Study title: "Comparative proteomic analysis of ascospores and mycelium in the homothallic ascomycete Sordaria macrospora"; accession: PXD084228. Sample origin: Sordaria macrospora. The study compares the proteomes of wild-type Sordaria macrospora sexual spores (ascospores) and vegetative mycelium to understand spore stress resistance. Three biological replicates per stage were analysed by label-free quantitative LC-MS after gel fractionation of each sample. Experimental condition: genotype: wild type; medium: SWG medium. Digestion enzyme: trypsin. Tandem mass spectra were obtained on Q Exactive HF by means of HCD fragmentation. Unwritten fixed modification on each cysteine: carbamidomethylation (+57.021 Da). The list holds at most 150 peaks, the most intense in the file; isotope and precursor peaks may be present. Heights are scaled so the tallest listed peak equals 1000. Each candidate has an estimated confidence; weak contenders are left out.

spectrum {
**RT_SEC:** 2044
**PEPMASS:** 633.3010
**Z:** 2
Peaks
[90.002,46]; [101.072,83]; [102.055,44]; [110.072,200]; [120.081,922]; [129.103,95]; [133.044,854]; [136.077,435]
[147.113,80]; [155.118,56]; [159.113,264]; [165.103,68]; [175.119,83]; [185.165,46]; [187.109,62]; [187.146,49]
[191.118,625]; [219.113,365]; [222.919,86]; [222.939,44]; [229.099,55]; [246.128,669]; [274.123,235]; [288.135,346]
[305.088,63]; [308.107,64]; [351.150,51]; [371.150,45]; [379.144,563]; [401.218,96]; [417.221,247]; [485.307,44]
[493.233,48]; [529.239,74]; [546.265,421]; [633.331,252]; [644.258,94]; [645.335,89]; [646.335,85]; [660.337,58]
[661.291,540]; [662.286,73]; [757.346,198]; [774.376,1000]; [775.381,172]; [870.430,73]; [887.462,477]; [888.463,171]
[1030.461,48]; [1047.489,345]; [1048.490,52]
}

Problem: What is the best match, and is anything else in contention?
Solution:
1. AFCILDEQRN [99%]

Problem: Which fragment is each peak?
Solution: Q immonium 101.072 | E immonium 102.055 | F immonium 120.081 | C(cam) immonium 133.044 | a2 191.118 | b2 219.113 | int CI-CO 246.128 | int CI 274.123 | int FC 308.107 | a3 351.150 | b3 379.144 | y3 417.221 | y4-NH3 529.239 | y4 546.265 | y5-NH3 644.258 | y5 661.291 | y6-NH3 757.346 | y6 774.376 | y6 isotope 775.381 | y7-NH3 870.430 | y7 887.462 | y7 isotope 888.463 | y8-NH3 1030.461 | y8 1047.489 | y8 isotope 1048.490